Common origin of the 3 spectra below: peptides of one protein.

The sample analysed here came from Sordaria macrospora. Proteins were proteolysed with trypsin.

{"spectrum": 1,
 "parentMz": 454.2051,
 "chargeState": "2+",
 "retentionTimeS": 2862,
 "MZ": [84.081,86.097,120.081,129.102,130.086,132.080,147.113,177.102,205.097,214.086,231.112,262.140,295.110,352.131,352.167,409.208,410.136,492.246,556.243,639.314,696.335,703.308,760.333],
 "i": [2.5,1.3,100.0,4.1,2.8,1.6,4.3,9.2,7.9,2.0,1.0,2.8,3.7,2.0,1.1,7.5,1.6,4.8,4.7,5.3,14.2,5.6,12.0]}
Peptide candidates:
1. FGFM[+15.9949]FDK	very high
Identified fragments: 147.113 y1 | 262.140 y2 | 409.208 y3 | 556.243 y4 | 703.308 y5 | 760.333 y6 | 205.097 b2 | 352.167 b3 | 129.102 y1-H2O | 130.086 y1-NH3 | 492.246 y4-CH4SO | 639.314 y5-CH4SO | 696.335 y6-CH4SO | 177.102 a2 | 295.110 internal FM[+15.9949] | 352.131 internal GFM[+15.9949] | 410.136 internal M[+15.9949]FD | 84.081 Imm-K-NH3 | 120.081 Imm-F

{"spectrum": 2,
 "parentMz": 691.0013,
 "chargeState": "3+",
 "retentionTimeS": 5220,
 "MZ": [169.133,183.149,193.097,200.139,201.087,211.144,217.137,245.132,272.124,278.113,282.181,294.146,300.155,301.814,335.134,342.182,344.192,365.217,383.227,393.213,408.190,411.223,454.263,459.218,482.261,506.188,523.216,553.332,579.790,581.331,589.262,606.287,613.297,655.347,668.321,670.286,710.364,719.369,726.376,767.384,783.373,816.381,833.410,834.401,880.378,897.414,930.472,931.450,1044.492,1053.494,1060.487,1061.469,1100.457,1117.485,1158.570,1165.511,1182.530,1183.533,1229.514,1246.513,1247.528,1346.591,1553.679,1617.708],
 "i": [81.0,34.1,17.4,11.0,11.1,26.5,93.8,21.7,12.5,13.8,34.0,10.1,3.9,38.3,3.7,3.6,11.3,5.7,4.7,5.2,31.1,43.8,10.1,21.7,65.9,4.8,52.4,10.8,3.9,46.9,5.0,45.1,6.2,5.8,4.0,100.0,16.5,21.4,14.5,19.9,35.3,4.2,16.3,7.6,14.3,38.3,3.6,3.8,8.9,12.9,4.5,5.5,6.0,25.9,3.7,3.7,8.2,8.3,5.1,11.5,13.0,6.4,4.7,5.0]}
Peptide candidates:
1. IMPLAEAVEGYNLFDNM[+15.9949]K	very high
Identified fragments: 294.146 y2 | 408.190 y3 | 523.216 y4 | 670.286 y5 | 783.373 y6 | 897.414 y7 | 1060.487 y8 | 1117.485 y9 | 245.132 b2 | 342.182 b3 | 655.347 b6 | 726.376 b7 | 344.192 y3-CH4SO | 459.218 y4-CH4SO | 506.188 y4-NH3 | 606.287 y5-CH4SO | 719.369 y6-CH4SO | 833.410 y7-CH4SO | 880.378 y7-NH3 | 1053.494 y9-CH4SO | 1100.457 y9-NH3 | 1229.514 y10-NH3 | 217.137 a2 | 272.124 internal AEA | 282.181 internal PLA | 300.155 internal EAV | 335.134 internal GYN | 411.223 internal PLAE | 482.261 internal PLAEA | 581.331 internal PLAEAV

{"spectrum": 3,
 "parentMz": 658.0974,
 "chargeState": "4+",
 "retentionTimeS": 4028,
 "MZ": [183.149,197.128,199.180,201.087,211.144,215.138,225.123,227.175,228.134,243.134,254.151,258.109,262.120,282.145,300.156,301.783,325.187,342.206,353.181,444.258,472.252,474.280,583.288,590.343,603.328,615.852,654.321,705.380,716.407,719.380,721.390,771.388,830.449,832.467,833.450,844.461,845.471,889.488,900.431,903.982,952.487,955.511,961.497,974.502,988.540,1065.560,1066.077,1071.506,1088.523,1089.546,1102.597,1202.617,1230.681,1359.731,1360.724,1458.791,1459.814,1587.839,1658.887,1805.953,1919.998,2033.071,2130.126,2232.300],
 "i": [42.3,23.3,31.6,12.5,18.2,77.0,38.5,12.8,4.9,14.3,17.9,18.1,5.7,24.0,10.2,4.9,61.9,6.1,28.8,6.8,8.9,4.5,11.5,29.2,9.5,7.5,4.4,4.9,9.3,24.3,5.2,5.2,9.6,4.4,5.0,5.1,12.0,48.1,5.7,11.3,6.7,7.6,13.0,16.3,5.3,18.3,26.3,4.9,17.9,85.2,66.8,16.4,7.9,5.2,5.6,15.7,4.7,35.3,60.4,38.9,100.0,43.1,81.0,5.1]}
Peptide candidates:
1. ELGAEPLNFAEVEKGGVGLEGMVKR	very high
Identified fragments: 590.343 y5 | 719.380 y6 | 832.467 y7 | 889.488 y8 | 988.540 y9 | 1102.597 y11 | 1230.681 y12 | 615.852 y12++ | 1359.731 y13 | 1458.791 y14 | 1587.839 y15 | 1658.887 y16 | 1805.953 y17 | 1919.998 y18 | 2033.071 y19 | 2130.126 y20 | 1065.560 y20++ | 243.134 b2 | 300.156 b3 | 721.390 y14-NH3++ | 225.123 b2-H2O | 282.145 b3-H2O | 353.181 b4-H2O | 215.138 a2 | 183.149 internal PL-CO | 201.087 internal AE | 211.144 internal PL | 228.134 internal LN | 258.109 internal GAE | 325.187 internal PLN | 472.252 internal PLNF | 1360.724 y13 13C

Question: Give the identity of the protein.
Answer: S-(Hydroxymethyl)glutathione dehydrogenase (SMACR_00118, A0A8S8ZQR7).

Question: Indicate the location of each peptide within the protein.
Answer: ELGAEPLNFAEVEKGGVGLEGMVKR (231-255), FGFMFDK (341-347), IMPLAEAVEGYNLFDNMK (348-365).

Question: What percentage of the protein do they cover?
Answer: Together they cover 50 out of 373 residues (13%).